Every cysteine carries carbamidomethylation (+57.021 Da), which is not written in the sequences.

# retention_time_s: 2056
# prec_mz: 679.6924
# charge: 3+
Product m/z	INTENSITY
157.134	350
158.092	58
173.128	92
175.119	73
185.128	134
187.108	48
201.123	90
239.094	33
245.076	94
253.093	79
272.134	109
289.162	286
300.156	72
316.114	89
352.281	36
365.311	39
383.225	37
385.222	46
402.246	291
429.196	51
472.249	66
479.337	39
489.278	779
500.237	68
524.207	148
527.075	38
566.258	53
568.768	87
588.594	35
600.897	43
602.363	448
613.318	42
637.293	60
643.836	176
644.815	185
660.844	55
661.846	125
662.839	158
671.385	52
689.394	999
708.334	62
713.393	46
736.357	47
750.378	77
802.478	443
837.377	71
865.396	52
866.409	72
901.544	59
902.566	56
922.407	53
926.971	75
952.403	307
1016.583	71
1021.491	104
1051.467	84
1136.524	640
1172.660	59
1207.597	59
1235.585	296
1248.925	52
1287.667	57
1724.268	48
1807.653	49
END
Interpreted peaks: 689.394: y_7 | 489.278: y_5 | 1136.524: b_11 | 602.363: y_6 | 802.478: y_8 | 157.134: a_2 | 1235.585: b_12 | 402.246: y_4 | 289.162: y_3 | 185.128: b_2 | 272.134: y_3-NH3 | 1021.491: b_10 | 245.076: internal-DE | 173.128: internal-LS-CO | 201.123: internal-LS | 316.114: internal-DEA | 568.768: b_11^2 | 253.093: internal-HD | 750.378: b_7 | 926.971: y_18^2 | 175.119: y_1 | 300.156: b_3 | 1016.583: y_10 | 500.237: b_5 | 472.249: y_5-NH3 | 901.544: y_9 | 1172.660: y_12 | 1207.597: a_12 | 158.092: y_1-NH3 | 865.396: b_8 | 671.385: y_7-H2O | 429.196: b_4 | 385.222: y_4-NH3 | 613.318: b_6
Best match: AIDEAIHDGVDVLSISLGGR
Conf.: low, 50%
Competing matches: AIDEAIHDGVDVLSLSLGGR (low, 50%)
I/L variants: identical fragment masses.

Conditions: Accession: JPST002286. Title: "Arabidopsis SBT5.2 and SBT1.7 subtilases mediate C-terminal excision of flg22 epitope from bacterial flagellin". The study sought Arabidopsis apoplastic proteases that cleave bacterial flagellin at the C-terminus of the flg22 epitope. Proteins secreted into submerged culture medium were separated by native two-dimensional electrophoresis, active gel pieces were found with a fluorescence-quenching substrate and identified by in-gel digestion proteomics. Flagellin digests made with medium from wild-type and subtilase mutant plants were compared, and the leaf apoplast proteome was compared with the submerged culture medium proteome. Apoplastic fluid or o-chlorophenol-extracted culture medium proteins (or gel pieces) reduced with TCEP, alkylated, Lys-C/trypsin digested, C18 desalted; flagellin digests extracted without trypsin. Nano-LC C18, Q Exactive DDA, HCD top10. Sample conditions: organism: Arabidopsis thaliana; strain: Columbia; material: native 2D gel piece of submerged culture medium; genotype: wild type; medium: B5 liquid medium with 1% sucrose; extract: in-gel Lys-C/trypsin digest; in-gel activity: highest active spot. For digestion, trypsin was used. Fragmentation was carried out by HCD, with Q Exactive as the instrument.